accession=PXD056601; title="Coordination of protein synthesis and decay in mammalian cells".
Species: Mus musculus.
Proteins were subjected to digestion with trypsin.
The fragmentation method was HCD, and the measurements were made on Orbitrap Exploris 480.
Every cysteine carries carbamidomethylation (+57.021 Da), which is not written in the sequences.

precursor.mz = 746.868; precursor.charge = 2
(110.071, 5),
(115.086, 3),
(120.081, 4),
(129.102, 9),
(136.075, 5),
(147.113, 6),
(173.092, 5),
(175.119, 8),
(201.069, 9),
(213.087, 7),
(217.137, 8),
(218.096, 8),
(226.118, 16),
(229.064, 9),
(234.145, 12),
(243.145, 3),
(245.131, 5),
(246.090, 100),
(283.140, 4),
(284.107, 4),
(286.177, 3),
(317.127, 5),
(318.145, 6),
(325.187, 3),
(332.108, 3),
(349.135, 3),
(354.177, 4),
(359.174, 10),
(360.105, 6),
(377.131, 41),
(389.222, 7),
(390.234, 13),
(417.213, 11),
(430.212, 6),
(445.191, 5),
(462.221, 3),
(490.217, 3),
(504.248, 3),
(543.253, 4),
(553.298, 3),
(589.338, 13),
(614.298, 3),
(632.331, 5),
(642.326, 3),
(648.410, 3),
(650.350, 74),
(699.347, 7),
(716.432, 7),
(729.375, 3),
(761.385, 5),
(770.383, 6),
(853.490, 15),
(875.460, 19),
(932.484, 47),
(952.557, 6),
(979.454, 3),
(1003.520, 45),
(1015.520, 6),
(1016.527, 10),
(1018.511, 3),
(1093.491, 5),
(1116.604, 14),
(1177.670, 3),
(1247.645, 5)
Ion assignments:
y1-H2O 129.10
immonium Y 136.08
y1 147.11
int ML-CO 217.14
a2 218.10
int PQ 226.12
b2-NH3 229.06
y2 234.15
int ML 245.13
b2 246.09
int GPQ 283.14
int PYG 318.15
a3 349.14
int AGPQ 354.18
int NML 359.17
b3-NH3 360.11
b3 377.13
y4 390.23
int PYGV 417.21
int NMLA 430.21
a4 462.22
b4 490.22
int PYGVS 504.25
int PQPYG 543.25
y5 553.30
int PQPYGV 642.33
y6 650.35
y7-NH3 761.39
y8 875.46
y9 932.48
y10 1003.52
y11 1116.60
y12 1247.65
Peptide call: MNMLAGPQPYGVSK (prob. 99%)
Modified residues: none | Intensity explained: 74% | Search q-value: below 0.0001 | From protein: 182 kDa tankyrase-1-binding protein (Tnks1bp1, P58871) | Taxon: Mus musculus | Measured neutral mass: 1491.721 Da